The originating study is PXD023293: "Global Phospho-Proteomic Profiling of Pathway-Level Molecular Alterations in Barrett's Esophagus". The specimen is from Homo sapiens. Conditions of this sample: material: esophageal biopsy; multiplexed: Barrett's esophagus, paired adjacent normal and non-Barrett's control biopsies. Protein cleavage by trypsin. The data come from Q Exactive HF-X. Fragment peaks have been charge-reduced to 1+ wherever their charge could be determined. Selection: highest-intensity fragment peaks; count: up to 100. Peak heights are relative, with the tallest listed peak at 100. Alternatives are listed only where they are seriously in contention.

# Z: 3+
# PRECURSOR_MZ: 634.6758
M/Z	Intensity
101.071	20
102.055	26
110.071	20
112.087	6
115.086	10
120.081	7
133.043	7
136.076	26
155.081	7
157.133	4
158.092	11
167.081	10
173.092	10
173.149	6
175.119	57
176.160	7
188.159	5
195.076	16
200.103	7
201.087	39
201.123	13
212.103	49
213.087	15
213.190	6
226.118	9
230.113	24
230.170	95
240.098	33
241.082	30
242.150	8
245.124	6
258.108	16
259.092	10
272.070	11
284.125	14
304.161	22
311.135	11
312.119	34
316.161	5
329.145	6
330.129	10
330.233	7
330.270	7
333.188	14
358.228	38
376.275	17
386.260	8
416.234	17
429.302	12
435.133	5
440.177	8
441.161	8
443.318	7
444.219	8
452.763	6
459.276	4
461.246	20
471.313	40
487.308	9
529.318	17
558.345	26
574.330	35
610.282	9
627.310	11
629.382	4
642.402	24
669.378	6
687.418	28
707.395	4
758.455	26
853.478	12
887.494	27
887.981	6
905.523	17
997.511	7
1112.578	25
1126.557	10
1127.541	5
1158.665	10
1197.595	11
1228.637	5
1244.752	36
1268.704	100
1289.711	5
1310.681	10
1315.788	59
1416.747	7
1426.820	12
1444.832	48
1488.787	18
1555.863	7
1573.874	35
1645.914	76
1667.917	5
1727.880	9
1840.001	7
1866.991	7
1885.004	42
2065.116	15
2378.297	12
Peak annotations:
175.119	y1 +R
333.188	y3 +AS
461.246	y4 +Q
574.330	y5 +L
687.418	y6 +L
758.455	y7 +A
887.494	y8 +E
1244.752	y9 +K(tmt)
1315.788	y10 +A
1444.832	y11 +E
1573.874	y12 +E
258.108	b2 +QE
329.145	b3 +A
158.092	y1-NH3
245.124	y2-NH3
316.161	y3-NH3
444.219	y4-NH3
1426.820	y11-H2O
1555.863	y12-H2O
240.098	b2-H2O
241.082	b2-NH3
311.135	b3-H2O
312.119	b3-NH3
440.177	b4-H2O
441.161	b4-NH3
997.511	b7-H2O
1126.557	b8-H2O
1127.541	b8-NH3
1197.595	b9-H2O
1310.681	b10-H2O
101.071	a1
230.113	a2
330.129	int(EAE)
558.345	int(EAK(tmt))
629.382	int(AK(tmt)EA)
102.055	Imm-E
112.087	Imm-R-NH3
230.170	tag ion
Candidate sequences:
#1 QEAEEAK(tmt)EALLQASR | 0.99
Modifications: a TMT 6/10/11-plex tag on K7
Elemental formula: C77[13C]4H137N22[15N]O29
Precursor mass error: -0.1 ppm
Share of listed intensity explained: 46%
Bonds covered: 12 of 14
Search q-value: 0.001
Protein: Moesin (MSN, P26038)
Residues: 394-408
Species: Homo sapiens
Observed mass: 1901.006 Da
Order taken from the database: Q1-E2, A13-S14